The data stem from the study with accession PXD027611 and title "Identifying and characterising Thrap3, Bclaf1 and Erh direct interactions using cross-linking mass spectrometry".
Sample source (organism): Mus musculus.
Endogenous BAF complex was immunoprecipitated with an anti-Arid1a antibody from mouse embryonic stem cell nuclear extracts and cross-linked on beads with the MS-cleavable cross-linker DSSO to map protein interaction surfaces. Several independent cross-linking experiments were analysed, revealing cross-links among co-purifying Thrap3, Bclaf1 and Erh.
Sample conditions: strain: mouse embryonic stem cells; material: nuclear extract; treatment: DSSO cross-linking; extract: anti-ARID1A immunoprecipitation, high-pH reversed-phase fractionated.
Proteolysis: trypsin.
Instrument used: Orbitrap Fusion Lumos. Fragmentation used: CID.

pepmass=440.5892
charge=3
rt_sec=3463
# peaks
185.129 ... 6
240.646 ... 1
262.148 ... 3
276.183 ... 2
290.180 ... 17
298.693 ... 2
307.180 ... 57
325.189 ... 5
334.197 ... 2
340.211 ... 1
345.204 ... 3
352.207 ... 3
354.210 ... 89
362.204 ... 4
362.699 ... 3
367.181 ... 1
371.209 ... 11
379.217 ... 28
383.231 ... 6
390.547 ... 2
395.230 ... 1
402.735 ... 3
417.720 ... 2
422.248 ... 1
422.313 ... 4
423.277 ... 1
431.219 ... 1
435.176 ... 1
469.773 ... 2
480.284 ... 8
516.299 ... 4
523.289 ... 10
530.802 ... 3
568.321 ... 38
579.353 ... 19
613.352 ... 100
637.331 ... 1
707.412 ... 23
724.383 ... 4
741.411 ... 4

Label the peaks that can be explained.
516.299 is y4 | 613.352 is y5 | 307.180 is y5++ | 741.411 is y6 | 371.209 is y6++ | 568.321 is y10++ | 379.217 is y10+++ | 185.129 is b2 | 383.231 is b4 | 480.284 is b5 | 579.353 is b6 | 707.412 is b7 | 724.383 is y6-NH3 | 362.699 is y6-NH3++ | 325.189 is int(PVQ) | 395.230 is int(PTPV) | 523.289 is int(PTPVQ)

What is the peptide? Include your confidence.
IAPTPVQPPMIR, confident